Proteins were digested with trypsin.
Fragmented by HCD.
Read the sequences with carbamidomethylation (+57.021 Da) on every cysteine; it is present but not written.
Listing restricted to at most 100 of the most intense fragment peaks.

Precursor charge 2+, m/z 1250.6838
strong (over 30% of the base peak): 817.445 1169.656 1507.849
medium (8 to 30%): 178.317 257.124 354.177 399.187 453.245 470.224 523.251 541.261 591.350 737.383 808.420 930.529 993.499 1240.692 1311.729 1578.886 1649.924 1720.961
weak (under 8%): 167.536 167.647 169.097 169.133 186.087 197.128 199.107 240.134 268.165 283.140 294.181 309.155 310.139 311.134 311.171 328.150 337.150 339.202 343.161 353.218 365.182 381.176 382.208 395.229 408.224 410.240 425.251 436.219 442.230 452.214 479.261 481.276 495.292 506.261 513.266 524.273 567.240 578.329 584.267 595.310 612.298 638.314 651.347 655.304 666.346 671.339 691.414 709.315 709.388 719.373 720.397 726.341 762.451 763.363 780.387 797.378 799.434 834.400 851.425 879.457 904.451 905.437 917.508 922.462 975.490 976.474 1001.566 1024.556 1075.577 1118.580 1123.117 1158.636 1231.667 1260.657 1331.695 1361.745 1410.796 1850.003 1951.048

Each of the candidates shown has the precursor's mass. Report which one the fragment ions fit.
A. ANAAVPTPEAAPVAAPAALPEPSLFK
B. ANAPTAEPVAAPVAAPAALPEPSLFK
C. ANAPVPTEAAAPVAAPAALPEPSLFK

C fits best. b and y ions matched in the spectrum: 21 for A, 22 for B and 28 for C.

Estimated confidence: 0.90
Marked peaks: 169.097 -> internal-AP | 169.133 -> internal-PV-28 | 186.087 -> b2 | 197.128 -> internal-PV | 199.107 -> internal-PT | 240.134 -> internal-AAP | 257.124 -> b3 | 268.165 -> internal-APV | 283.140 -> internal-NAP | 294.181 -> y2 | 310.139 -> internal-PTE-18 | 311.171 -> internal-AAAP | 328.150 -> internal-PTE | 337.150 -> b4-17 | 339.202 -> internal-AAPV | 343.161 -> internal-EAAA | 353.218 -> internal-PAAL | 354.177 -> b4 | 382.208 -> internal-NAPV | 395.229 -> internal-PVPT | 399.187 -> internal-PTEA | 425.251 -> a5 | 436.219 -> b5-17 | 453.245 -> b5 | 470.224 -> internal-PTEAA | 524.273 -> internal-PVPTE | 541.261 -> internal-PTEAAA | 591.350 -> y5 | 595.310 -> internal-PVPTEA | 651.347 -> b7 | 671.339 -> internal-PEPSLF | 720.397 -> y6 | 763.363 -> b8-17 | 780.387 -> b8 | 799.434 -> y7-18 | 817.445 -> y7 | 834.400 -> b9-17 | 851.425 -> b9 | 904.451 -> b10-18 | 905.437 -> b10-17 | 922.462 -> b10 | 930.529 -> y8 | 975.490 -> b11-18 | 976.474 -> b11-17 | 993.499 -> b11 | 1001.566 -> y9 | 1024.556 -> y21^2 | 1169.656 -> y11 | 1240.692 -> y12 | 1260.657 -> b14 | 1311.729 -> y13 | 1331.695 -> b15 | 1410.796 -> y14 | 1507.849 -> y15 | 1578.886 -> y16 | 1649.924 -> y17 | 1720.961 -> y18 | 1850.003 -> y19 | 1951.048 -> y20